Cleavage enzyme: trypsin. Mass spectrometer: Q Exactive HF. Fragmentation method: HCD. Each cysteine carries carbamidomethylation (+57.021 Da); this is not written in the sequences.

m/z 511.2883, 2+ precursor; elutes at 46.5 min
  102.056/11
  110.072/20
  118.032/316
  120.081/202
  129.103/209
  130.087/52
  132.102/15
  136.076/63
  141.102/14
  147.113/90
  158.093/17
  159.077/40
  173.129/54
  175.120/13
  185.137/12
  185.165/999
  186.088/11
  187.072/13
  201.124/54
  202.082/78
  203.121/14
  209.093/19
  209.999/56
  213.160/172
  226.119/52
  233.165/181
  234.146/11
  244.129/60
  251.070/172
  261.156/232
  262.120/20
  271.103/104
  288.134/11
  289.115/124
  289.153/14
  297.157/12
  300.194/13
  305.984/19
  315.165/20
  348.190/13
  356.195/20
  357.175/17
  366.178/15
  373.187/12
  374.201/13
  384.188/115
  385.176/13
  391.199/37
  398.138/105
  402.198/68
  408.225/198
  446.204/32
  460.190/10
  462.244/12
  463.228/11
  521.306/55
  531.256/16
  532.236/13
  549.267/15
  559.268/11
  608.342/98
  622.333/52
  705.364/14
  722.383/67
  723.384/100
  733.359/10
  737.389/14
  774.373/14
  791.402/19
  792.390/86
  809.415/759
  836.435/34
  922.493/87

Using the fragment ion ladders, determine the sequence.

From precursor m/z 511.2883 and charge 2+, the neutral mass comes to 1020.562 Da.

For the y series, read from the C-terminus and start from water plus a proton (19.018):
y1 147.113: +128.095 = K
y2 261.156: +114.043 = N
y3 408.225: +147.069 = F
y4 521.306: +113.081 = L/I
y5 608.342: +87.036 = S
y6 722.383: +114.041 = N
y7 809.415: +87.032 = S
y8 922.493: +113.078 = L/I
Last y -> MH+ (whole peptide): 99.08 = V

The b-ion series, read from the N-terminus, with a start of 1.007 (one proton):
b2 213.160: +212.153 = a gap that may be L/I + V (this step gives no order)
b3 300.194: +87.034 = S

With a calculated mass of 1020.560 Da, VISNSLFNK is the matched peptide. These steps cannot tell L from I.

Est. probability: 99%
Peak identities: 147.113 = y1 +K, 261.156 = y2 +N, 408.225 = y3 +F, 521.306 = y4 +L, 608.342 = y5 +S, 722.383 = y6 +N, 809.415 = y7 +S, 922.493 = y8 +I, 213.160 = b2 +VI, 300.194 = b3 +S, 129.103 = y1-H2O, 130.087 = y1-NH3, 244.129 = y2-NH3, 391.199 = y3-NH3, 705.364 = y6-NH3, 791.402 = y7-H2O, 792.390 = y7-NH3, 185.165 = a2, 173.129 = int(IS-CO), 201.124 = int(IS), 202.082 = int(SN), 262.120 = int(FN), 271.103 = int(SNS-H2O), 289.115 = int(SNS), 297.157 = int(ISN-H2O), 315.165 = int(ISN), 348.190 = int(SLF), 402.198 = int(ISNS), 120.081 = imm(F)